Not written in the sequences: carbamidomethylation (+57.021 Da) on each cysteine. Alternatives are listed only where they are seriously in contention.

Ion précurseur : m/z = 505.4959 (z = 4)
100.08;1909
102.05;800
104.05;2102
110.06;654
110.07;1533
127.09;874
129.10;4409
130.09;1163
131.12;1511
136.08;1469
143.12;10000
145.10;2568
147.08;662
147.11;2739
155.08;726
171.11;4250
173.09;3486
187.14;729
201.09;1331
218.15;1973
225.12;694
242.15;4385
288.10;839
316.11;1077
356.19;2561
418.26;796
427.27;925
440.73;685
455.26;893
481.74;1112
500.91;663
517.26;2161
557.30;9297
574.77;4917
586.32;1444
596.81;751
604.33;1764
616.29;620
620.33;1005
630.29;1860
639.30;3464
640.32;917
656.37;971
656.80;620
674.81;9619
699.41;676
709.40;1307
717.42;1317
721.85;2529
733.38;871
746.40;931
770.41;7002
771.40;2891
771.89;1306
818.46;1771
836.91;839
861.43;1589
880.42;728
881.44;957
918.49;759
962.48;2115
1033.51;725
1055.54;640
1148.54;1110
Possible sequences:
#1 ATSSMVYSHHAQVSN[+0.9840]SIAK (good)
PTMs: deamidation on N15
Molecular formula: C85H135N25O30S
Monoisotopic mass: 2017.9527 Da
Mass error: +0.9 ppm
Order not fixed by the main ion series: A1-T2, M5-V6, A11-V13, S14-N15, S16-I17
Matched peaks:
100.08;1909 (unassigned)
102.05;800 (unassigned)
104.05;2102 (Imm-M)
110.06;654 (unassigned)
110.07;1533 (Imm-H)
127.09;874 (unassigned)
129.10;4409 (y(1)-H2O)
130.09;1163 (y(1)-NH3)
131.12;1511 (unassigned)
136.08;1469 (Imm-Y)
143.12;10000 (unassigned)
145.10;2568 (a(2))
147.08;662 (unassigned)
147.11;2739 (y(1))
155.08;726 (b(2)-H2O)
171.11;4250 (unassigned)
173.09;3486 (b(2))
187.14;729 (unassigned)
201.09;1331 (unassigned)
218.15;1973 (y(2))
225.12;694 (unassigned)
242.15;4385 (unassigned)
288.10;839 (unassigned)
316.11;1077 (unassigned)
356.19;2561 (unassigned)
418.26;796 (y(4))
427.27;925 (unassigned)
440.73;685 (unassigned)
455.26;893 (unassigned)
481.74;1112 (unassigned)
500.91;663 (unassigned)
517.26;2161 (unassigned)
557.30;9297 (unassigned)
574.77;4917 (unassigned)
586.32;1444 (unassigned)
596.81;751 (y(11)++)
604.33;1764 (unassigned)
616.29;620 (y(17)+++)
620.33;1005 (y(6))
630.29;1860 (unassigned)
639.30;3464 (unassigned)
640.32;917 (y(12)++)
656.37;971 (unassigned)
656.80;620 (unassigned)
674.81;9619 (unassigned)
699.41;676 (unassigned)
709.40;1307 (unassigned)
717.42;1317 (unassigned)
721.85;2529 (y(13)++)
733.38;871 (unassigned)
746.40;931 (unassigned)
770.41;7002 (unassigned)
771.40;2891 (unassigned)
771.89;1306 (unassigned)
818.46;1771 (unassigned)
836.91;839 (y(15)++)
861.43;1589 (unassigned)
880.42;728 (y(16)++)
881.44;957 (unassigned)
918.49;759 (y(9))
962.48;2115 (unassigned)
1033.51;725 (unassigned)
1055.54;640 (y(10))
1148.54;1110 (unassigned)

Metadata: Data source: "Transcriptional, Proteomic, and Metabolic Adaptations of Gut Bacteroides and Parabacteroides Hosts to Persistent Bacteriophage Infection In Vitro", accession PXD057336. Digestion was done with trypsin. Setup: Orbitrap Exploris 480, HCD.